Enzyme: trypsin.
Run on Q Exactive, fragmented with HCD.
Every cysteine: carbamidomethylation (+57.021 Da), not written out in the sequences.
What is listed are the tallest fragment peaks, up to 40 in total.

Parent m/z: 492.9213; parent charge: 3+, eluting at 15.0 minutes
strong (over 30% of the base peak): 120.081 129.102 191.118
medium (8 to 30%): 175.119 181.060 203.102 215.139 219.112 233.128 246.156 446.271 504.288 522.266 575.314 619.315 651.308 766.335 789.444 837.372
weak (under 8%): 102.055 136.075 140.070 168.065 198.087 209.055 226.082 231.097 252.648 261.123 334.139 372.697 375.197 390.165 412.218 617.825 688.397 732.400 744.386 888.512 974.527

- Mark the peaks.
  y(1) (175.119), y(4) (504.288), y(4) 2+ (252.648), y(5) (619.315), y(6) (732.400), y(8) (974.527), y(10) 2+ (617.825), y(10) 3+ (412.218), b(2)-NH3 (226.082), Imm-E (102.055), Imm-Y (136.075)

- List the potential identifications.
  QNPYELLDSNKR [0.99]